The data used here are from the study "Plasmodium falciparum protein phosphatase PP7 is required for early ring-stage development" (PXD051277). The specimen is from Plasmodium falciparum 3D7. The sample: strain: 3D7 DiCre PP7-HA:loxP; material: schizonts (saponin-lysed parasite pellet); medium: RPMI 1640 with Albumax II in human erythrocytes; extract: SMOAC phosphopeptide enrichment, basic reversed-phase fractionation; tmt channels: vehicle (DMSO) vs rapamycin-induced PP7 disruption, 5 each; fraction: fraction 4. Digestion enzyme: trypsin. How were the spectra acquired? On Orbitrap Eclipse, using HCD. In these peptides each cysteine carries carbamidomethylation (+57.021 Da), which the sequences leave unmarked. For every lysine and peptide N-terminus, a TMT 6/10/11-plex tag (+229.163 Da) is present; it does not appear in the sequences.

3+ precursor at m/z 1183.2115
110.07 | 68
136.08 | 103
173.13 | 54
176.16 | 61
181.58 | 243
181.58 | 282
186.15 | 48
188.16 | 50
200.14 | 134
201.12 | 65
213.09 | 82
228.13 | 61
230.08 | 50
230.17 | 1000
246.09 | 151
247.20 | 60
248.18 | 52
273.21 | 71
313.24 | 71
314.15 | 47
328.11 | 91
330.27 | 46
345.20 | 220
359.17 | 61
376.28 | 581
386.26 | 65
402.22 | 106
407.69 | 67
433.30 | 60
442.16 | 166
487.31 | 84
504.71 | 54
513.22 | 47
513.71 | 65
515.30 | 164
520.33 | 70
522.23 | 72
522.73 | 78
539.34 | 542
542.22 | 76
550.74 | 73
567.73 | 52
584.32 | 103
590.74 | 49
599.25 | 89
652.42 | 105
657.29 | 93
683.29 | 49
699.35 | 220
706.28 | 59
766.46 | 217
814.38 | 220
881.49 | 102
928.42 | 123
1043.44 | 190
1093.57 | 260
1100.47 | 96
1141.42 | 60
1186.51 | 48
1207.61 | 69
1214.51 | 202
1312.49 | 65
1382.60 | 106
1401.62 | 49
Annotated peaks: 376.28 -> y1 | 539.34 -> y2 | 652.42 -> y3 | 766.46 -> y4 | 881.49 -> y5 | 1093.57 -> y7 | 1207.61 -> y8 | 345.20 -> b1 | 402.22 -> b2 | 515.30 -> b3 | 1141.42 -> b8 | 1312.49 -> b10 | 584.32 -> b4-H3PO4 | 699.35 -> b5-H3PO4 | 814.38 -> b6-H3PO4 | 928.42 -> b7-H3PO4 | 1043.44 -> b8-H3PO4 | 1100.47 -> b9-H3PO4 | 1214.51 -> b10-H3PO4 | 487.31 -> a3 | 173.13 -> internal SL-CO | 200.14 -> internal NI-CO | 201.12 -> internal SL | 213.09 -> internal PD | 228.13 -> internal NI | 230.08 -> internal DN | 246.09 -> internal MN | 328.11 -> internal PDD | 359.17 -> internal IMN | 442.16 -> internal NPDD | 136.08 -> immonium Y | 230.17 -> cleaved tag
ID: DGLS[+79.9663]DDNDGNVSLIMNIEENPDDNIYK (confidence 0.99)
Modifications: phosphorylation on S4 | Calculated mass: 3546.6115 Da | Error: +0.3 ppm | Matched intensity: 70% | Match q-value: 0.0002 | Source protein: Kelch domain-containing protein (PF3D7_1210600, Q8I5U3) | Measured neutral mass: 3546.613 Da | Order taken from the database: S4-D8, G9-N10, V11-E19, P21-D22